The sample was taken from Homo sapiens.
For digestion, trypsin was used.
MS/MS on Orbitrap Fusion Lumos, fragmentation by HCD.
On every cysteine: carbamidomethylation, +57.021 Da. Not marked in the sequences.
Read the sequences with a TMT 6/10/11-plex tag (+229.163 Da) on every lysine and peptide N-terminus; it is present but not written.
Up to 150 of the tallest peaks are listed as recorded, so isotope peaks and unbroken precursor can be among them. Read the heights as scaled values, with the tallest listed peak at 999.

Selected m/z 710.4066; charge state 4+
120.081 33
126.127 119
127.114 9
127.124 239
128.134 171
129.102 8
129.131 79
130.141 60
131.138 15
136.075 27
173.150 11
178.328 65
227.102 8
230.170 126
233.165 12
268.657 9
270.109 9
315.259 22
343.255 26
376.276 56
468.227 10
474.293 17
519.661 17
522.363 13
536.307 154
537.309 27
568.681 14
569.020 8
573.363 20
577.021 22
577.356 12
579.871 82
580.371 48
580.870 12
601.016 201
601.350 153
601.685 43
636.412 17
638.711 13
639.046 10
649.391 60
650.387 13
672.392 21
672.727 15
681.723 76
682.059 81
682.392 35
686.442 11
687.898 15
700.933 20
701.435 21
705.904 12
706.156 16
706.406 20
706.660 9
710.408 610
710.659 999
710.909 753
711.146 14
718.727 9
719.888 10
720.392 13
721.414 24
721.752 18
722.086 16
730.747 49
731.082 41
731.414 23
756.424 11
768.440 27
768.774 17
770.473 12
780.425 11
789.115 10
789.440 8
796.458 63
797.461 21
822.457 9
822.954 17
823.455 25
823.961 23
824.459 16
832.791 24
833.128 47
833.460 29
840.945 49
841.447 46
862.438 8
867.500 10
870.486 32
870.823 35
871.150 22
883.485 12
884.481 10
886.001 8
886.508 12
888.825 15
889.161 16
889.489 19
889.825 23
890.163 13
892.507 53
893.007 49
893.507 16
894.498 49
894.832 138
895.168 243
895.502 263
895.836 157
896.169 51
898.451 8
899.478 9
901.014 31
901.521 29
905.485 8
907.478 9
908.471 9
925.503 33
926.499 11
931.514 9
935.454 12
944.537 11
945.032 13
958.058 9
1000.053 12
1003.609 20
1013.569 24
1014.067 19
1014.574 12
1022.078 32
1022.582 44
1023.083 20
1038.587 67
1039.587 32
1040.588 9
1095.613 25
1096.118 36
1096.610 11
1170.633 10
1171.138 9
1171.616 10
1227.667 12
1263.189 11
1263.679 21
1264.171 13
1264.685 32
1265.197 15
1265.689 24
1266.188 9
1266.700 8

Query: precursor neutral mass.
2837.597 Da, which is the difference m/z − 1.00728 multiplied by 4.

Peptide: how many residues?
Number of residues: 17.

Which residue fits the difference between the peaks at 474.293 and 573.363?
The spacing comes out at 99.070. That corresponds to valine (V), residue mass 99.068.

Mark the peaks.
376.276 (y1) | 536.307 (y2) | 268.657 (y2(2+)) | 649.391 (y3) | 796.458 (y4) | 925.503 (y5) | 1038.587 (y6) | 719.888 (y9(2+)) | 840.945 (y11(2+)) | 898.451 (y12(2+)) | 789.115 (y15(3+)) | 832.791 (y16(3+)) | 343.255 (b1) | 474.293 (b2) | 573.363 (b3) | 686.442 (b4) | 579.871 (b6(2+)) | 636.412 (b7(2+)) | 700.933 (b8(2+)) | 519.661 (b9(3+)) | 901.014 (b11(2+)) | 601.016 (b11(3+)) | 638.711 (b12(3+)) | 1022.078 (b13(2+)) | 681.723 (b13(3+)) | 1095.613 (b14(2+)) | 730.747 (b14(3+)) | 768.440 (b15(3+)) | 770.473 (b9-17(2+)) | 892.507 (b11-17(2+)) | 1013.569 (b13-17(2+)) | 315.259 (a1) | 705.904 (parent-18(4+)) | 706.156 (parent-17(4+)) | 710.408 (parent(4+)) | 120.081 (imm F) | 230.170 (intact tag) | 126.127 (tag reporter) | 127.124 (tag reporter) | 128.134 (tag reporter) | 129.131 (tag reporter) | 130.141 (tag reporter) | 131.138 (tag reporter) | 537.309 (y2+i) | 580.371 (b6(2+)+i) | 580.870 (b6(2+)+2i) | 601.350 (b11(3+)+i) | 601.685 (b11(3+)+2i) | 639.046 (b12(3+)+i) | 682.059 (b13(3+)+i) | 682.392 (b13(3+)+2i) | 701.435 (b8(2+)+i) | 706.406 (parent-17(4+)+i) | 706.660 (parent-17(4+)+2i) | 710.659 (parent(4+)+i) | 710.909 (parent(4+)+2i) | 720.392 (y9(2+)+i) | 731.082 (b14(3+)+i) | 731.414 (b14(3+)+2i) | 768.774 (b15(3+)+i) | 797.461 (y4+i) | 833.128 (y16(3+)+i) | 833.460 (y16(3+)+2i) | 841.447 (y11(2+)+i) | 893.007 (b11-17(2+)+i) | 893.507 (b11-17(2+)+2i) | 901.521 (b11(2+)+i) | 926.499 (y5+i) | 1014.067 (b13-17(2+)+i) | 1014.574 (b13-17(2+)+2i) | 1022.582 (b13(2+)+i) | 1023.083 (b13(2+)+2i) | 1039.587 (y6+i) | 1040.588 (y6+2i) | 1096.118 (b14(2+)+i) | 1096.610 (b14(2+)+2i)

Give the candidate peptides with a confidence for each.
- IMVIKDIEREDIEFICK [99%]

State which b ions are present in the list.
b1, b2, b3, b4, b6, b7, b8, b9, b11, b12, b13, b14 and b15.